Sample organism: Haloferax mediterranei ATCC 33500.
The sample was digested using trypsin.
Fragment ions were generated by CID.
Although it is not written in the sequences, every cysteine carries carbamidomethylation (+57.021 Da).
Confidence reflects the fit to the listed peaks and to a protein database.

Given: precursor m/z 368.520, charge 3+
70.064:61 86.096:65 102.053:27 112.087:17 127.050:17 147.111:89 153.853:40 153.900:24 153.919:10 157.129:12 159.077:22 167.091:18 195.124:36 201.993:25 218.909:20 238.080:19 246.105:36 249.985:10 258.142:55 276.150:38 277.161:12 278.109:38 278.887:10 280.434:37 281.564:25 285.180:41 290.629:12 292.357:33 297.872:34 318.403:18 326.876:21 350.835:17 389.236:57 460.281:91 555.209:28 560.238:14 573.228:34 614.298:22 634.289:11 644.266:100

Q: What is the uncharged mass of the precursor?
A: 1102.538 Da, which is the difference m/z − 1.00728 multiplied by 3.

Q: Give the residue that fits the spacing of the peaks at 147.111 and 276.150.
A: That is a gap of 129.039, so it matches glutamate (E) (residue mass 129.043).

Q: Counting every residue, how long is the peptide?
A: Number of residues: 10.

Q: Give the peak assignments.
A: 147.11: y1 +K, 276.15: y2 +E, 389.24: y3 +L, 195.12: y3^2, 460.28: y4 +A, 573.23: b5, 644.27: b6 +A, 258.14: y2-H2O, 555.21: b5-H2O, 278.11: b5-H2O^2, 102.05: a1, 86.10: immonium L/I, 112.09: immonium R-NH3

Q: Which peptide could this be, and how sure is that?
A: ERGDDAALEK
ID confidence: good